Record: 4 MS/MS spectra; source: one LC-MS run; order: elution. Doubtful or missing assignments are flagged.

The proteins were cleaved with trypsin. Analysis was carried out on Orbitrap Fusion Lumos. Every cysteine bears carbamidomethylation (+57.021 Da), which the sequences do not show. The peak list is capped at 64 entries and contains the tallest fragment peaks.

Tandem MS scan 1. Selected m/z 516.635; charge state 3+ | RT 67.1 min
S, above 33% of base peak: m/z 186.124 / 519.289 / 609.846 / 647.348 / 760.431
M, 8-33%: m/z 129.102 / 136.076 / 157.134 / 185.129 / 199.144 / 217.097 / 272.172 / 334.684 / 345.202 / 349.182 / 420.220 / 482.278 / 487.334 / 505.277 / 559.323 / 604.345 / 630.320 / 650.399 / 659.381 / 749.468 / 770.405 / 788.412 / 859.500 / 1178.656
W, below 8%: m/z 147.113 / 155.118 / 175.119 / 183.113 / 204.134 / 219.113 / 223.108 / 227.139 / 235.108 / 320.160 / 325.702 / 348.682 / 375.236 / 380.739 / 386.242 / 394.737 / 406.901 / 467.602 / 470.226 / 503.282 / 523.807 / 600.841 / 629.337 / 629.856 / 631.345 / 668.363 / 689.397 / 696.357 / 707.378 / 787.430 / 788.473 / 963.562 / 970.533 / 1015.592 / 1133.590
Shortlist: not identified
Precursor neutral mass: 1546.883 Da

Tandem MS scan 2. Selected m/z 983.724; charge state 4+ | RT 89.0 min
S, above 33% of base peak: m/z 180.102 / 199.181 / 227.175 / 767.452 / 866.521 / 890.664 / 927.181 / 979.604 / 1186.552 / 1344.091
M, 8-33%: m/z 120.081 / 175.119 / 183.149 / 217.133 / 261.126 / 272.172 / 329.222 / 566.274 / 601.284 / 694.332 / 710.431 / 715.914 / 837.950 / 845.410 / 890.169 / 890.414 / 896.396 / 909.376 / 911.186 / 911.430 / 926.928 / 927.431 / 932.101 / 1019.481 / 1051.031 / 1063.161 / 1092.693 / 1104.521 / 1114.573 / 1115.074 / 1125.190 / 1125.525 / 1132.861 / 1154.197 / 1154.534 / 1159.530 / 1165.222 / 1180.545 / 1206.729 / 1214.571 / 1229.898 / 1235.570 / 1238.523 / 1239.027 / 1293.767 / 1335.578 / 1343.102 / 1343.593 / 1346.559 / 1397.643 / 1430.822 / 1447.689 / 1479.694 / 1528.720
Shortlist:
1) IIFPSTSEVYGM[Oxidation]CSDKYFDEDHSNLIVGPVNKPR via the M+1 peak	99%
Mods: oxidation on M12
Chemical formula: C174H264N44O56S2
Precursor neutral mass: 3930.867 Da (M+1 peak)
Identified fragments:
y(1)	175.119
y(2)	272.172
y(6)	710.431
y(7)	767.452
y(8)	866.521
y(9)	979.604
y(10)	1092.693
y(11)	1206.729
y(12)	1293.767
y(13)	1430.822
y(13)^2+	715.914
y(15)^2+	837.950
y(19)^2+	1114.573
y(24)^2+	1397.643
y(24)^3+	932.101
y(26)^2+	1528.720
y(26)^3+	1019.481
y(29)^3+	1125.190
y(30)^3+	1154.197
y(31)^3+	1186.552
y(31)^4+	890.169
y(32)^3+	1235.570
y(32)^4+	926.928
b(2)	227.175
a(2)	199.181
internal PSTSEV	601.284
imm(F)	120.081
y(31)^4+ iso1	890.414
y(31)^4+ iso2	890.664
y(32)^4+ iso1	927.181
y(32)^4+ iso2	927.431
y(19)^2+ iso1	1115.074
y(29)^3+ iso1	1125.525
y(30)^3+ iso1	1154.534

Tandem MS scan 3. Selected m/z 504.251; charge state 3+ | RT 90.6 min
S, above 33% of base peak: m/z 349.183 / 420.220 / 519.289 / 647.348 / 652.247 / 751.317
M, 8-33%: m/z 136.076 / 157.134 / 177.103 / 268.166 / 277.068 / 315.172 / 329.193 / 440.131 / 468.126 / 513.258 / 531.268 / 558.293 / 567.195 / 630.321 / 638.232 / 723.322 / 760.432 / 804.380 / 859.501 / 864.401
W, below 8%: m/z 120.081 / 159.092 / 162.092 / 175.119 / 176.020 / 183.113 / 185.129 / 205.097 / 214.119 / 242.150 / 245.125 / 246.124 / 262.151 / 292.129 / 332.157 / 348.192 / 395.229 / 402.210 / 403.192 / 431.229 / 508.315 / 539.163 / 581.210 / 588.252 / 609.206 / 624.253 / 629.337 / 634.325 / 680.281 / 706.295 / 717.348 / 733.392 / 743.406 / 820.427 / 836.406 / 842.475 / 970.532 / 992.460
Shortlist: no confident match
Precursor neutral mass: 1509.731 Da

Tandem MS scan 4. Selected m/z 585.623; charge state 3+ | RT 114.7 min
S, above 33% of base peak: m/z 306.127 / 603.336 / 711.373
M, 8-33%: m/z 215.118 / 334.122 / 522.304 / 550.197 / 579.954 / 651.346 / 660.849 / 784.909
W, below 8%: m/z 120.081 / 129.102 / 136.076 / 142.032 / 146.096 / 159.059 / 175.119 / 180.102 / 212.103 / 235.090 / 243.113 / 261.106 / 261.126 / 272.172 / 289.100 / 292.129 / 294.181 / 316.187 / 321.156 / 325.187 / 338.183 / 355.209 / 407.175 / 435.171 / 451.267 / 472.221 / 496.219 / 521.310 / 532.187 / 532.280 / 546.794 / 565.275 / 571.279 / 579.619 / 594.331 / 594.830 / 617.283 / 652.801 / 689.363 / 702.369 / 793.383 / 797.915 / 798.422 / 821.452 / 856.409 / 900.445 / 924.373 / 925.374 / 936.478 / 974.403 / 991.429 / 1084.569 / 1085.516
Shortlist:
1) [Delta:H(2)C(2)]-CFTDIRDGIEALYR	90%
Mods: an acetaldehyde adduct on the N-terminus
Precursor neutral mass: 1753.847 Da
Identified fragments:
y(1)	175.119
y(2)	338.183
y(3)	451.267
y(4)	522.304
y(5)	651.346
y(7)	821.452
y(8)	936.478
y(9)^2+	546.794
y(10)^2+	603.336
y(11)^2+	660.849
y(12)^2+	711.373
y(13)^2+	784.909
b(2)	334.122
b(3)	435.171
b(4)	550.197
b(8)	991.429
b(8)^2+	496.219
b(10)^2+	617.283
b(11)^2+	652.801
y(2)-17	321.156
y(10)-18^2+	594.331
y(12)-18^2+	702.369
b(4)-18	532.187
b(8)-17	974.403
a(1)	159.059
a(2)	306.127
a(3)	407.175
parent-18^3+	579.619
imm(F)	120.081
imm(Y)	136.076
y(10)-18^2+ iso1	594.830